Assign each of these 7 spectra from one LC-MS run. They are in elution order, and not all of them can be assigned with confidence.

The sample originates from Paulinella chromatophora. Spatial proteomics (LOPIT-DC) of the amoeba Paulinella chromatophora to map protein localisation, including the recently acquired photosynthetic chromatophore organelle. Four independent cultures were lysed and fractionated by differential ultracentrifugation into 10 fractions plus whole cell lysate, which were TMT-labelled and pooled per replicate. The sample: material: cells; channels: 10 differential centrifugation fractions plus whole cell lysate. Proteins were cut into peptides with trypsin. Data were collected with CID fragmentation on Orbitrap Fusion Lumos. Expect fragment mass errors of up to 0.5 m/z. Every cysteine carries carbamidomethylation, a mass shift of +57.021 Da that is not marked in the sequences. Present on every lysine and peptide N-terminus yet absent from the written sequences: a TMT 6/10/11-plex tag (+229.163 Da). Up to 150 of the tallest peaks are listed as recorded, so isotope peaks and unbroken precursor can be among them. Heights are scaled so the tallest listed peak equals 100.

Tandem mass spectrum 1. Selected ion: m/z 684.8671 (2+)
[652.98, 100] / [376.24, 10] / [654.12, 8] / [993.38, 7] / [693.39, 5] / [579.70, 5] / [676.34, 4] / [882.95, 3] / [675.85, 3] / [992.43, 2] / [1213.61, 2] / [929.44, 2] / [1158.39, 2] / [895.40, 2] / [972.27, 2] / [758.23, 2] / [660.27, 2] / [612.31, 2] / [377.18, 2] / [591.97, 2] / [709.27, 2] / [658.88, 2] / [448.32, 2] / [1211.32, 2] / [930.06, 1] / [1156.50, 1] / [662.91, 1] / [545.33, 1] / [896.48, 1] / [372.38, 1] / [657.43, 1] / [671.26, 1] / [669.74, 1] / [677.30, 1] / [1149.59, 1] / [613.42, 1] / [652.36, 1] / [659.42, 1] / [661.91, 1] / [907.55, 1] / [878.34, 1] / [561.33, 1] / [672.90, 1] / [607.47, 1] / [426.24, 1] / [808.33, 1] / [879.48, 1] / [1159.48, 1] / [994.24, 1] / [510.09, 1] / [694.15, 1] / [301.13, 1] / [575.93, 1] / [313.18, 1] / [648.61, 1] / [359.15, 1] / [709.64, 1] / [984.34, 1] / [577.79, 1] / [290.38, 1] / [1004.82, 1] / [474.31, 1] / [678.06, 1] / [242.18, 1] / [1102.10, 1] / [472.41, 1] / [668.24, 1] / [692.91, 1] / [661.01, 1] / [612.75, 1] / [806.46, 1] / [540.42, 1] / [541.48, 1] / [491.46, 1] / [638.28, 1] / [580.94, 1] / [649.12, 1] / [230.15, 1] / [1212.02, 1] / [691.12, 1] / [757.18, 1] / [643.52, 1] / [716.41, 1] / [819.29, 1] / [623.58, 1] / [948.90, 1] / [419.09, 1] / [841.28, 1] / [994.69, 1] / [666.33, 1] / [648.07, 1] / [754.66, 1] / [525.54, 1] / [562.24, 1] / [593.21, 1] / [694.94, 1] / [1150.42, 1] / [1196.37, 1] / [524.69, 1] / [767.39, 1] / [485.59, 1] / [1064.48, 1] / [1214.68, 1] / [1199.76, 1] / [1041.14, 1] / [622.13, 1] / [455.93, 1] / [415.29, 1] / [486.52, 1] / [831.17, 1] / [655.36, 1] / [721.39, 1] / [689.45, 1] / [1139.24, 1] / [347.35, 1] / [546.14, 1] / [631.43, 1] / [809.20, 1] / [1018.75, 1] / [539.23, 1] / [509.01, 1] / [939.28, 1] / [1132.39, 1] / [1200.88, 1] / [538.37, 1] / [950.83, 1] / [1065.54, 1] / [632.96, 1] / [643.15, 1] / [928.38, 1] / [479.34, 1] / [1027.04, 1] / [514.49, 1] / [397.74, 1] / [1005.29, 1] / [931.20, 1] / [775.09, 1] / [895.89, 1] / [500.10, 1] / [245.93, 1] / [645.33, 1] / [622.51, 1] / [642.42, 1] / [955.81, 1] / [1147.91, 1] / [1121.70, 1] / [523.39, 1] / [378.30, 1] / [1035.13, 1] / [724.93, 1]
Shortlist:
  M(ox)IADAMDK, 0.75
  MIADAM(ox)DK, 0.15
Fragment annotation, taking the likeliest candidate:
mz,ion
376.24,y1
693.39,y4
992.43,y7
993.38,b7
675.85,p-H2O^2+
994.24,b7 isotope

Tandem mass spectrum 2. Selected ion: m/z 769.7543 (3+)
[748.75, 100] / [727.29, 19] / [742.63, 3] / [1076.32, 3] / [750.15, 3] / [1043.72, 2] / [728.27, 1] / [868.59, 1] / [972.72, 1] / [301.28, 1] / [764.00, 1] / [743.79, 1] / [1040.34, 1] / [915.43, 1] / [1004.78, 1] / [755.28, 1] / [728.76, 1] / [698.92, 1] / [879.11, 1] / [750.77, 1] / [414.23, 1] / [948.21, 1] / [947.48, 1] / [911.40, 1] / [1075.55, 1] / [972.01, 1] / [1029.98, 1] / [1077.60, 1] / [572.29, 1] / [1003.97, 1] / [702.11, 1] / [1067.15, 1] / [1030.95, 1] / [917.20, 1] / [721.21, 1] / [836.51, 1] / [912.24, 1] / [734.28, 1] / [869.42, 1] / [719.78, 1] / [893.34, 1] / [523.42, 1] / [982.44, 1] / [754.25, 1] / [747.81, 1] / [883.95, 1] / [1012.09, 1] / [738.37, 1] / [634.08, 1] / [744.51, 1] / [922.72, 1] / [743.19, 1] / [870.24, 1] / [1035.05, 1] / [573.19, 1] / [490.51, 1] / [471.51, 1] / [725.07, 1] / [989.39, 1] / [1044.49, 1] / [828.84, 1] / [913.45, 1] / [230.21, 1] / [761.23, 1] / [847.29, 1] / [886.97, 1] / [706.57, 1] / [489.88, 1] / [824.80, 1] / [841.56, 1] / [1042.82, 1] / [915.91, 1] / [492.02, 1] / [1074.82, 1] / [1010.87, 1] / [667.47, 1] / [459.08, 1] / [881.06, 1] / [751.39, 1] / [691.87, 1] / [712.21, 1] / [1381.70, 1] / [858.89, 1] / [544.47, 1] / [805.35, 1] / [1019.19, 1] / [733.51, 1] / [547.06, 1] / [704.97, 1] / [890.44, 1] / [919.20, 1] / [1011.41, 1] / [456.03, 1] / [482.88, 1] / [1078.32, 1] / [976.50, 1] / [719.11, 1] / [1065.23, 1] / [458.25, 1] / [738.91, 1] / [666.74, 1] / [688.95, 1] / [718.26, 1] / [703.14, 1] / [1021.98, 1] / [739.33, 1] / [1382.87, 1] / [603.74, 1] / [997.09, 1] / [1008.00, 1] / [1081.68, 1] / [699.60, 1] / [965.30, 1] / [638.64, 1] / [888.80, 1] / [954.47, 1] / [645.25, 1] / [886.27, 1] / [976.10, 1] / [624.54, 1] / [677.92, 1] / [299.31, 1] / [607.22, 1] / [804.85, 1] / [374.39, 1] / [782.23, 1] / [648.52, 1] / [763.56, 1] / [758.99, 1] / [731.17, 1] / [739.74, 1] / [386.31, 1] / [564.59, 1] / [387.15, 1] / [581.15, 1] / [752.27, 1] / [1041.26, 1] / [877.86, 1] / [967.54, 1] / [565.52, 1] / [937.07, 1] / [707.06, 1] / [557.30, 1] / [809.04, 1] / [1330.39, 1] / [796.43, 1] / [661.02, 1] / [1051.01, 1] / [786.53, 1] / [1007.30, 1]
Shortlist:
  ALGTPLEAM(ox)AEAVREM(ox)K, 0.60
Fragment annotation:
mz,ion
750.15,b13^2+

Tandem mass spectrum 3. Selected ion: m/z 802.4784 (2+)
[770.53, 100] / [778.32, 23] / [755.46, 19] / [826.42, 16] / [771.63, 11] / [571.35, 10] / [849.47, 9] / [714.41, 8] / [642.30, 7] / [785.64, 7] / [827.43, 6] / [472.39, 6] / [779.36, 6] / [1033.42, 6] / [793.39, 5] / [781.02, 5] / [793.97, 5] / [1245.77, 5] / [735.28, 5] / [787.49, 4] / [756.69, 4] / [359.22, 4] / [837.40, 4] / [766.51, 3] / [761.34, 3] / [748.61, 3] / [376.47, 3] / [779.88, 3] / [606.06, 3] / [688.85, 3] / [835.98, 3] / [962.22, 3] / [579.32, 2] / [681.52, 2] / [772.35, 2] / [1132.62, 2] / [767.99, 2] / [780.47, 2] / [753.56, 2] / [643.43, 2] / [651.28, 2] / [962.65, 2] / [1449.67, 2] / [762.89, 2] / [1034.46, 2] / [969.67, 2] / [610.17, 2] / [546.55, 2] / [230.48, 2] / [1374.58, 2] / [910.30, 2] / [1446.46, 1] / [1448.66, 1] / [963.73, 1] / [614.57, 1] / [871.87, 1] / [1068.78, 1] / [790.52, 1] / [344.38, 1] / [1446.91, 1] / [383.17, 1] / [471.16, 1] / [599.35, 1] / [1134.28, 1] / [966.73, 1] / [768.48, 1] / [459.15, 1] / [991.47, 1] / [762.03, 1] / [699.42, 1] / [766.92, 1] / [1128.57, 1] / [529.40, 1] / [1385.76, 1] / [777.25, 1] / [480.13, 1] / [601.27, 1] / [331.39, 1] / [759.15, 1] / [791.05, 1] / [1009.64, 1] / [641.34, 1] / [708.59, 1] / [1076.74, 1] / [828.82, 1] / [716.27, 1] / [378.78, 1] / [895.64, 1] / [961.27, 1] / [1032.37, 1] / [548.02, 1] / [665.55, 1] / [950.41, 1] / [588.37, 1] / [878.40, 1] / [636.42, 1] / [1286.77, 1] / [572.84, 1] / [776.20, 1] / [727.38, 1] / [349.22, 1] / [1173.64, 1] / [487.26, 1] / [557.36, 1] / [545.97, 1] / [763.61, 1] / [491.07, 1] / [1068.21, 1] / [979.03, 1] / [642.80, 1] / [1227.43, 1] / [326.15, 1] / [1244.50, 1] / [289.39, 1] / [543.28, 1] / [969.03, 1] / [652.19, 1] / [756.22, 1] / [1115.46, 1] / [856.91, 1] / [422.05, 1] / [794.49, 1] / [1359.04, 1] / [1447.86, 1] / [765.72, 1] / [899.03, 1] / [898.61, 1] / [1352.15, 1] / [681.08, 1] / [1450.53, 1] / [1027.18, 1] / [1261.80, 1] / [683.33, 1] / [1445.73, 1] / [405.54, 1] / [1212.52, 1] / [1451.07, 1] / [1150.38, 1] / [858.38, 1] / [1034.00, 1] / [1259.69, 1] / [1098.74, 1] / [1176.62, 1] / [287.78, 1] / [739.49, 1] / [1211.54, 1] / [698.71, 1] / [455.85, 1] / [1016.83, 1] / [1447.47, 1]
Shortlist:
  EIVALAPASM(ox)K, 0.99
Mods: oxidation on M10; Explained intensity: 30%
Fragment annotation:
mz,ion
376.47,y1
681.52,y4
778.32,y5
849.47,y6
1033.42,y8
1132.62,y9
1245.77,y10
472.39,b2
571.35,b3
642.30,b4
755.46,b5
826.42,b6
761.34,y5-NH3
793.39,p-H2O^2+
779.36,y5 isotope
827.43,b6 isotope

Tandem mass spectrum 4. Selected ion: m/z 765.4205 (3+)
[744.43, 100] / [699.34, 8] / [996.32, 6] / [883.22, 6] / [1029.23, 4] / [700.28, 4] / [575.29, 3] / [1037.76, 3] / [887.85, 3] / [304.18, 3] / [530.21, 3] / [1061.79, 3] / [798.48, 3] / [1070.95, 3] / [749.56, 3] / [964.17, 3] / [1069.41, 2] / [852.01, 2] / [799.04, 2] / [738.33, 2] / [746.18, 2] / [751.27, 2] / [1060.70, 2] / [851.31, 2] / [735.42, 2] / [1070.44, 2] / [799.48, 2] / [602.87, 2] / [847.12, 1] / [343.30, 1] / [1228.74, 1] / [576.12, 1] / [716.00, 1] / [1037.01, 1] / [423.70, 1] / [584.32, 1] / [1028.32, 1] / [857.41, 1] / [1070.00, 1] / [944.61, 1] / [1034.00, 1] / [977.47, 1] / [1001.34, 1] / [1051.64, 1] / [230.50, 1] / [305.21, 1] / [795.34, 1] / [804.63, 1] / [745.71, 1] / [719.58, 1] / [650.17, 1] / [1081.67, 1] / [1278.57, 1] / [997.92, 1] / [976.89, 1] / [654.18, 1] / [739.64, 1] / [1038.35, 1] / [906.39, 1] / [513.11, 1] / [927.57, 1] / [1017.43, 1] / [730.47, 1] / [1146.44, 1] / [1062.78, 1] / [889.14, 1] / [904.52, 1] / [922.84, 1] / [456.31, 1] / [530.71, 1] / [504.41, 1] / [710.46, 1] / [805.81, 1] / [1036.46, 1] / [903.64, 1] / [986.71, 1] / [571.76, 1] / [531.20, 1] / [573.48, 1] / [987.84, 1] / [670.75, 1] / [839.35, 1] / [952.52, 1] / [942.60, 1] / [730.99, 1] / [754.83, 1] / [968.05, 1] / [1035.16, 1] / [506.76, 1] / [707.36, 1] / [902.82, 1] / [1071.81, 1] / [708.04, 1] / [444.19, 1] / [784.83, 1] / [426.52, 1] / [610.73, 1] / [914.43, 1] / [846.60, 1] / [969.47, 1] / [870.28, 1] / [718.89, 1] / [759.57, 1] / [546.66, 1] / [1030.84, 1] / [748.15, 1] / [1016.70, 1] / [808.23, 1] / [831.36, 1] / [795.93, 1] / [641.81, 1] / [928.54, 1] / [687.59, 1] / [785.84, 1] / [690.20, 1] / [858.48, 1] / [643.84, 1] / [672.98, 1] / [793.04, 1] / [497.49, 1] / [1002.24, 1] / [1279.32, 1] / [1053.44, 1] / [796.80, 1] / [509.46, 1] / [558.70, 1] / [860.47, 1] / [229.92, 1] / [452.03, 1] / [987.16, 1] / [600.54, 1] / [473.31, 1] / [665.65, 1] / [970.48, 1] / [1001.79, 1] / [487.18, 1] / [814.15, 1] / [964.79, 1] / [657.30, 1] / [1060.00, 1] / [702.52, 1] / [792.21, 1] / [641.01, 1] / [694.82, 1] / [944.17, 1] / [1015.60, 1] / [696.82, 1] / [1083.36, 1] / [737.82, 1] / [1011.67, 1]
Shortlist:
  ILQDM(ox)GIEYVKPEER, 0.99
Mods: oxidation on M5; Explained intensity: 13%
Fragment annotation:
mz,ion
304.18,y2
530.21,y4
575.29,y7^2+
798.48,y11^2+
699.34,b4
883.22,b11^2+
996.32,b13^2+
700.28,b4 isotope

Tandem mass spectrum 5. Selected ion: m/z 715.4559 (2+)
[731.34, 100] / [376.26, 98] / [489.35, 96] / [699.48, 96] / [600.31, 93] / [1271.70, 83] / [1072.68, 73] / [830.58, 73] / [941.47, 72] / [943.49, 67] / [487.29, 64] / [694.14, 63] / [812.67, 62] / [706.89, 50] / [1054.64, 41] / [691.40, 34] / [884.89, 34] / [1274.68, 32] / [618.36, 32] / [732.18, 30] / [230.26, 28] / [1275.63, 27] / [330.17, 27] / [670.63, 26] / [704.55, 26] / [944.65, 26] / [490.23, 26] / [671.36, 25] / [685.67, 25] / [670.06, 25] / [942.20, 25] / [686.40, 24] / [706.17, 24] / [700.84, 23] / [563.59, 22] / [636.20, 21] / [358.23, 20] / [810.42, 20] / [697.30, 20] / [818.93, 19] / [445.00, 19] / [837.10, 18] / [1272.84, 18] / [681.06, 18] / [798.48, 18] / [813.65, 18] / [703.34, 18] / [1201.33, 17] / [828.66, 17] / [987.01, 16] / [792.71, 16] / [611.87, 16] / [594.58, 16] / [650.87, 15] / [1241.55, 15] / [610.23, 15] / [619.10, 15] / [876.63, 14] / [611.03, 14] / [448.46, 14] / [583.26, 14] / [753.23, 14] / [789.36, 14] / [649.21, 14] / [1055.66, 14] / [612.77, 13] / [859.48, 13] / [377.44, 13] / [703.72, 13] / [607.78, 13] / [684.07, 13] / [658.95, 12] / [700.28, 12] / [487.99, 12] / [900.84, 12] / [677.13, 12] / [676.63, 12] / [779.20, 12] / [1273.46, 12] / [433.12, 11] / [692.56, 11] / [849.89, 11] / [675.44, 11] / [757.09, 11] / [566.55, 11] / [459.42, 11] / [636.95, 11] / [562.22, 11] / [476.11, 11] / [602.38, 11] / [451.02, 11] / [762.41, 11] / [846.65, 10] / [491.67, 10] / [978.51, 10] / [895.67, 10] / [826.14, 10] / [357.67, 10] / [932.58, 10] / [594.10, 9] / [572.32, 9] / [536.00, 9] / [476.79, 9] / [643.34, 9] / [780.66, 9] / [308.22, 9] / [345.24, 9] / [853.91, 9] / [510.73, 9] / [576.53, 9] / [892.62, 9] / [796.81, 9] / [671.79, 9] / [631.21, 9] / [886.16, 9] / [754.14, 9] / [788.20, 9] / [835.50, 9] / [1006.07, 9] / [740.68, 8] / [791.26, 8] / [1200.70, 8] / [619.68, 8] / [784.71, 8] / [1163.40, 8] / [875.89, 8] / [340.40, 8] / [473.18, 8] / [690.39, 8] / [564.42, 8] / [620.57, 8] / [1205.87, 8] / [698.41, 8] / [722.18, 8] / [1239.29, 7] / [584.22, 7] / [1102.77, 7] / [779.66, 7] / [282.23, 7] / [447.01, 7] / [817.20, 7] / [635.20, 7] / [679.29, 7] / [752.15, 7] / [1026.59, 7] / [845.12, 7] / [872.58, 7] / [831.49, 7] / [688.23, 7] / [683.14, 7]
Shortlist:
  QELVLELK, 0.99
Mods: only the fixed ones; Explained intensity: 38%
Fragment annotation:
mz,ion
376.26,y1
489.35,y2
618.36,y3
731.34,y4
830.58,y5
943.49,y6
1072.68,y7
358.23,b1
487.29,b2
600.31,b3
699.48,b4
941.47,b6
1054.64,b7
583.26,b3-NH3
330.17,a1
572.32,a3
1026.59,a7
706.89,p-H2O^2+
377.44,y1 isotope
490.23,y2 isotope
732.18,y4 isotope
831.49,y5 isotope
944.65,y6 isotope

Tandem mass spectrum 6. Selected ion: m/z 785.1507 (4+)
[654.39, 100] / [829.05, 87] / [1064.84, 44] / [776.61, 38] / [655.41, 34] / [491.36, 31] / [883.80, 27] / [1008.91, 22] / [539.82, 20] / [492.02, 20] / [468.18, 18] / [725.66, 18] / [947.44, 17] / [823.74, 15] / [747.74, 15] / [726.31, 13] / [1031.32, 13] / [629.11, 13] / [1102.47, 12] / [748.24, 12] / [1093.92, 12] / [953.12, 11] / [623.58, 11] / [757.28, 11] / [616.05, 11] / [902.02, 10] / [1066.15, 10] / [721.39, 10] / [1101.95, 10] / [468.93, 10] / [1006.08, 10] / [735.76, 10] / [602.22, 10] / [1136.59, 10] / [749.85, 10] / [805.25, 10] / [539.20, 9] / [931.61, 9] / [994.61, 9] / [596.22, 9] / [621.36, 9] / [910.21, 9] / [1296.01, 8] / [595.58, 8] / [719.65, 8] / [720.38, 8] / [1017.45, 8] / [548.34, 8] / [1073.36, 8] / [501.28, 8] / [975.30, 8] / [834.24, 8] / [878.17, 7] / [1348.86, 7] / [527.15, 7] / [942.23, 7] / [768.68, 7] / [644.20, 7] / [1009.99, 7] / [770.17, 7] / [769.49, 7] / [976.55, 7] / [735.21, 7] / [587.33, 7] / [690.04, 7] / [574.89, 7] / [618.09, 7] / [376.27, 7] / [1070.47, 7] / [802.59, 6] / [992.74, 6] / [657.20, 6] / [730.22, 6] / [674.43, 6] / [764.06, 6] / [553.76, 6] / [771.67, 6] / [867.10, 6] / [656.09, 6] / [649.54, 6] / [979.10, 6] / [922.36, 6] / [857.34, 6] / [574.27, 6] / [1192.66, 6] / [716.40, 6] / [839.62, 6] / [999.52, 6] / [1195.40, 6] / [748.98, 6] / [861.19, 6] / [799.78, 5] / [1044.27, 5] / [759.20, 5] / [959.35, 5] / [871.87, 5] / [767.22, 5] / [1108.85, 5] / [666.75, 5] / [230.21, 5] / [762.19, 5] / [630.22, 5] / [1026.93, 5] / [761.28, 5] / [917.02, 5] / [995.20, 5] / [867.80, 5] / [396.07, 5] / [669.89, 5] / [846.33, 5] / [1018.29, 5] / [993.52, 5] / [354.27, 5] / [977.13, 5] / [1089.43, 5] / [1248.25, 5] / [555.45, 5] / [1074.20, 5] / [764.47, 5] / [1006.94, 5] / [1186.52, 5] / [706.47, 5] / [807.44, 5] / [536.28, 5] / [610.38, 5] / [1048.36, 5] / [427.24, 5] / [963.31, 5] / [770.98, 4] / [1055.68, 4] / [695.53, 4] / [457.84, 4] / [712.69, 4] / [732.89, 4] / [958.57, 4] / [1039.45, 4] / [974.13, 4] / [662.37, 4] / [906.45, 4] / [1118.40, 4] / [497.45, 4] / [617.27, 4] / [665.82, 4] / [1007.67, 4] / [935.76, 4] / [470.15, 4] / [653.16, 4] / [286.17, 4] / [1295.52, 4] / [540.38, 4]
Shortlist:
  ATSIAEQM(ox)IGTYGM(ox)SETLGPLAYDK, 0.90
Mods: oxidation on M8 and oxidation on M14; Explained intensity: 22%
Fragment annotation:
mz,ion
376.27,y1
491.36,y2
654.39,y3
725.66,y4
992.74,y7
1031.32,y17^2+
602.22,b4
802.59,b6
1348.86,b11
902.02,b15^2+
1017.45,b17^2+
1102.47,b19^2+
1064.84,b18-H2O^2+
655.41,y3 isotope

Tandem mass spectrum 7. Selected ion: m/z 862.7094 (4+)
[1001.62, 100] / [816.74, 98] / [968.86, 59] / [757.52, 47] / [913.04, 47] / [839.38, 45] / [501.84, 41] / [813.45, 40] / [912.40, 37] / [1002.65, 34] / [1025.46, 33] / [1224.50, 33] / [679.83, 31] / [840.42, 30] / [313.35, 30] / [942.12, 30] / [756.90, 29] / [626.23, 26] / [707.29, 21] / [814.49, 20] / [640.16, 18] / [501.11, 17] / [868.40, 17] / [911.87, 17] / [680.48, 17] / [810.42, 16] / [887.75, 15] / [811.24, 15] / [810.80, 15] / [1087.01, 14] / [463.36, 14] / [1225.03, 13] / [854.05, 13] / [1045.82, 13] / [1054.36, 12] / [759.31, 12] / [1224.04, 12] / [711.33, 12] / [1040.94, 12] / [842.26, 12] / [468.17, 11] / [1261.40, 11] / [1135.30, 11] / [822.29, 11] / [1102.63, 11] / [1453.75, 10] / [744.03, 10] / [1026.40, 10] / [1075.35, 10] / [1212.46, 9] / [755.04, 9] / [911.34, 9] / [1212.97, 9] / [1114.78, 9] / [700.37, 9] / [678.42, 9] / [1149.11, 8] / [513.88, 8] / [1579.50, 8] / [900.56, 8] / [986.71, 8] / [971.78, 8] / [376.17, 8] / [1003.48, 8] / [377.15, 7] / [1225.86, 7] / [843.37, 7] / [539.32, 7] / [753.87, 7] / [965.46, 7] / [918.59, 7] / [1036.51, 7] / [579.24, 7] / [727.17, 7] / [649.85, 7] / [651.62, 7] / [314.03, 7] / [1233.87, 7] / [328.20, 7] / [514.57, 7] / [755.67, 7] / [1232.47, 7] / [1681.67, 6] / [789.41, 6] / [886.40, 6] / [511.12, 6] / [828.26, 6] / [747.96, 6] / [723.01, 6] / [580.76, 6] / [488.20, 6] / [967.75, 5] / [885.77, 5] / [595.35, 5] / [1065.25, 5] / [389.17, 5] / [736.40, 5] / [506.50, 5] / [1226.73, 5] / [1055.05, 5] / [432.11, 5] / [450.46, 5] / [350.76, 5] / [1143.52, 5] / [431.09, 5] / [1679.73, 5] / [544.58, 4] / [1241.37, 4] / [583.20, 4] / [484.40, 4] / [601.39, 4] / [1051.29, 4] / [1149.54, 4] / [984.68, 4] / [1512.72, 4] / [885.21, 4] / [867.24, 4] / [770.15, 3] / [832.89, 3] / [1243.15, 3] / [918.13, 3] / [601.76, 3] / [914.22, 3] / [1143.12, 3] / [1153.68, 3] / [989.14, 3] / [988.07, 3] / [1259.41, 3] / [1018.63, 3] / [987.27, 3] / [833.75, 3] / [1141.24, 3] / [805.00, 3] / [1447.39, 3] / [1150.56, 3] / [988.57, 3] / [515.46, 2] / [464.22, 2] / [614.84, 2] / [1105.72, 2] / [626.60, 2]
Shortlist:
  QAGDVILVDSADVLSDDFKPDYYSK, 0.99
Mods: only the fixed ones; Explained intensity: 36%
Fragment annotation:
mz,ion
376.17,y1
463.36,y2
626.23,y3
789.41,y4
1001.62,y6
501.11,y6^2+
679.83,y7^2+
810.80,y9^2+
868.40,y10^2+
912.40,y11^2+
968.86,y12^2+
1075.35,y14^2+
1212.46,y17^2+
1261.40,y18^2+
601.39,b4
700.37,b5
1025.46,b8
707.29,b12^2+
1512.72,b13
756.90,b13^2+
1045.82,b18^2+
1224.50,b19^2+
886.40,y5-H2O
468.17,b3-H2O
583.20,b4-H2O
813.45,b6 or b14^2+
464.22,y2 isotope
1002.65,y6 isotope
1026.40,b8 isotope